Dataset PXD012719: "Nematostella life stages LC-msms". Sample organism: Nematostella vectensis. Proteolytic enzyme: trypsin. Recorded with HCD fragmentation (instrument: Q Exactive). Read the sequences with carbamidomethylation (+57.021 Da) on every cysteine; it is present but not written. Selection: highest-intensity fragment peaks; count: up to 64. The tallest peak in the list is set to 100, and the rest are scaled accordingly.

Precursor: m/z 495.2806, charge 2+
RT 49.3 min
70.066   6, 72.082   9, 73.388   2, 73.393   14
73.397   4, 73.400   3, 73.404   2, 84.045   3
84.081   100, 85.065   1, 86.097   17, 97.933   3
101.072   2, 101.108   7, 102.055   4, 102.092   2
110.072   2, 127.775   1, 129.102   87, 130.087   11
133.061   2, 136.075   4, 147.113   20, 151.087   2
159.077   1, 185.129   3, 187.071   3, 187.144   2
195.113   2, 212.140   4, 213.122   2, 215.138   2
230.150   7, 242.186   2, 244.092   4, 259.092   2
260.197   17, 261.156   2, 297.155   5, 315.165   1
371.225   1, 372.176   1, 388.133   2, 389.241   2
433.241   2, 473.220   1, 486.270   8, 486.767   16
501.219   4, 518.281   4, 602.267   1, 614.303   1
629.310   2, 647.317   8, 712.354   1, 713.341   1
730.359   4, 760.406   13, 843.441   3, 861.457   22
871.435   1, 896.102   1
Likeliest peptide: KTIEEELK, 99%
Monoisotopic mass: 988.5441 Da; Precursor error: +2.6 ppm; Explained intensity: 81%; Bond coverage: 7 of 7; Protein match: 14-3-3 domain-containing protein (NEMVEDRAFT_v1g104509, A7S4S2); Protein positions: 88-95; Observed mass: 988.547 Da; Order not fixed by the main ion series: none
Assignments: 84.05: E-H2O immonium | 84.08: K-NH3 immonium | 86.10: L/I immonium | 101.11: a1 | 102.06: E immonium | 129.10: y1-H2O | 130.09: y1-NH3 | 147.11: y1 | 212.14: b2-H2O | 213.12: b2-NH3 | 230.15: b2 | 242.19: y2-H2O | 260.20: y2 | 315.17: y5-H2O 2+ | 371.23: y3-H2O | 372.18: int IEE | 388.13: int EEE | 389.24: y3 | 473.22: int TIEE | 486.27: precursor-H2O 2+ | 486.77: precursor-NH3 2+ | 501.22: int IEEE | 518.28: y4 | 629.31: y5-H2O | 647.32: y5 | 712.35: b6-H2O | 713.34: b6-NH3 | 730.36: b6 | 760.41: y6 | 843.44: b7 | 861.46: y7